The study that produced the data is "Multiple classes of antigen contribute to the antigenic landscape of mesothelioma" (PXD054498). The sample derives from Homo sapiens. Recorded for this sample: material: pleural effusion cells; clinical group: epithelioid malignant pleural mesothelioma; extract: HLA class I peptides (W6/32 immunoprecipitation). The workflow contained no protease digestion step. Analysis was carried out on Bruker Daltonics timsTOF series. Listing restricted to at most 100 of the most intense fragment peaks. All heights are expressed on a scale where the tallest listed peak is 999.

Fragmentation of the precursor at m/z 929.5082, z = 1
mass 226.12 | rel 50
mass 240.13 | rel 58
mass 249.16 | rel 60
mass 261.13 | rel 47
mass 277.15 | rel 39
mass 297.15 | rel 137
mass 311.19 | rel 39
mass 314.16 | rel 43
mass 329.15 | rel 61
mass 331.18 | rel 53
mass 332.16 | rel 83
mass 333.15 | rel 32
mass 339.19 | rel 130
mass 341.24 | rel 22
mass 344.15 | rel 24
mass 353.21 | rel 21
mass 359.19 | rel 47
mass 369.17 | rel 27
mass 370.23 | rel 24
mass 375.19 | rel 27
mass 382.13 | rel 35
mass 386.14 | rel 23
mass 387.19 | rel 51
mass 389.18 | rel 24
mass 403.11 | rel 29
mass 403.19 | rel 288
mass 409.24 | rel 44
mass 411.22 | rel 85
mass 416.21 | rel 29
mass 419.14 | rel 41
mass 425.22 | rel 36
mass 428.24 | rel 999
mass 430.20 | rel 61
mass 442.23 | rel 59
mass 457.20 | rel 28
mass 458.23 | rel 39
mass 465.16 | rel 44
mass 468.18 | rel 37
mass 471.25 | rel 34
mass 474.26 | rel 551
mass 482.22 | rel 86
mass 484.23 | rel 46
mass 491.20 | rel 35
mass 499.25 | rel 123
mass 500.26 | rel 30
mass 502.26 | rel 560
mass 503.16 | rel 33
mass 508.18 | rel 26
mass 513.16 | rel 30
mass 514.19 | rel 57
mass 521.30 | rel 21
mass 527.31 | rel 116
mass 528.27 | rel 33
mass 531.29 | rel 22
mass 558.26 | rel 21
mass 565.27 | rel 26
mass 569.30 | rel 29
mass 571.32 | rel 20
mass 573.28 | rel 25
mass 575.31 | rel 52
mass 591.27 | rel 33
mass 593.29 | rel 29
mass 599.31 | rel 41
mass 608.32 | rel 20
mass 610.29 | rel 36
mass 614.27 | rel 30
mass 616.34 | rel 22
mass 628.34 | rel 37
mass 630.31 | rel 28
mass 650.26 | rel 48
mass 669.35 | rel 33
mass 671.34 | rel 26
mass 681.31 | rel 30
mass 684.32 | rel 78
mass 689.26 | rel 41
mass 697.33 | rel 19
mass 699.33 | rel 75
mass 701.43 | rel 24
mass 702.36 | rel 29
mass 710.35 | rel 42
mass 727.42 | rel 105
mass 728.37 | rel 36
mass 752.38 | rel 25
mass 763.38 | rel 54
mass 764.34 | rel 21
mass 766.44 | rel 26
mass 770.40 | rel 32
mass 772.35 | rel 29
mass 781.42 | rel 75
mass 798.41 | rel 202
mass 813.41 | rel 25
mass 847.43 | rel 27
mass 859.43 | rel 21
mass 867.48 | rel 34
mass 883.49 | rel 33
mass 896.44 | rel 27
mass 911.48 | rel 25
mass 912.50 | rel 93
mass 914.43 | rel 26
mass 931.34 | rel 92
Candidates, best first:
1. YPAAVPQAL (confidence 99%)
Modifications: none; Precursor mass error: -1.0 ppm; Matched intensity: 54%; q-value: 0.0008; Organism: Homo sapiens; Measured neutral mass: 928.501 Da; Stretches of unproven order: Q7-A8
Peak identities: 428.24 [y4] | 502.26 [b5] | 474.26 [a5] | 403.19 [b4] | 798.41 [b8] | 297.15 [int(PQA)] | 339.19 [int(PAAV)] | 527.31 [y5] | 912.50 [precursor-NH3] | 411.22 [y4-NH3] | 332.16 [b3] | 240.13 [int(PAA)] | 331.18 [y3] | 261.13 [b2] | 484.23 [b5-H2O] | 710.35 [b7-NH3] | 599.31 [b6] | 770.40 [a8] | 766.44 [y8] | 911.48 [precursor-H2O] | 571.32 [a6]